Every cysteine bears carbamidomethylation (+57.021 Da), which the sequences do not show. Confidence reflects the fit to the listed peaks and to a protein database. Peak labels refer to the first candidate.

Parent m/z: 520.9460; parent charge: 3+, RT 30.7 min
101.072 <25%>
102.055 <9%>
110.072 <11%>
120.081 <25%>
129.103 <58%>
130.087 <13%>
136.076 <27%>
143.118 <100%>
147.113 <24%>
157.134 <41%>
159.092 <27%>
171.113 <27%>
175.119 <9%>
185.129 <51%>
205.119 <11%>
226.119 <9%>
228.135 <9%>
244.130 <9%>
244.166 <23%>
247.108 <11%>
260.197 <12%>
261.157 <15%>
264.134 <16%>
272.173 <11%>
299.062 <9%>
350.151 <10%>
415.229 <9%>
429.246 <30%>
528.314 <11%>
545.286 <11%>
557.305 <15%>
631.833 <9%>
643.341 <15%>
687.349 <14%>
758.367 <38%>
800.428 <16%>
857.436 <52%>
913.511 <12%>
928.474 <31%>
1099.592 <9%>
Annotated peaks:
101.07  immonium Q
129.10  y1-H2O
130.09  y1-NH3
136.08  immonium Y
143.12  a2
147.11  y1
159.09  immonium W
171.11  b2
226.12  internal GAP
228.14  internal VQ
244.13  y2-NH3
261.16  y2
350.15  internal YW
429.25  y4
557.31  y6
631.83  y11^2+
687.35  y12-NH3^2+
800.43  y8
913.51  y9
1099.59  y10
Candidates:
1. AVQYWIDKGAPANK: 99%
Modifications: none; Monoisotopic mass: 1559.8096 Da; Protein: Acidic mammalian chitinase-like (LOC116307680, A0A6P8J1N3); Position in protein: 244-257; Measured neutral mass: 1559.816 Da; Order taken from the database: A1-V2, D7-K8, G9-A10, P11-A12

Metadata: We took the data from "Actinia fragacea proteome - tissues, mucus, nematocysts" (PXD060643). The biological material was derived from Actinia fragacea. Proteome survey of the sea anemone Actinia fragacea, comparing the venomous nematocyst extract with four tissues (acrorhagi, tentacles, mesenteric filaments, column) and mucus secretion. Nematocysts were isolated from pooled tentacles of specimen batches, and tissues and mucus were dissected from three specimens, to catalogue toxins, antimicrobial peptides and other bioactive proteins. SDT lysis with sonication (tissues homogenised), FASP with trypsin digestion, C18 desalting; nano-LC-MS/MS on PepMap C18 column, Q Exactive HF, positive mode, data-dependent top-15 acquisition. Recorded for this sample: extract: SDT buffer protein extract, trypsin digest. enzyme=trypsin. Peptides were fragmented with HCD and the spectra were recorded on Q Exactive HF.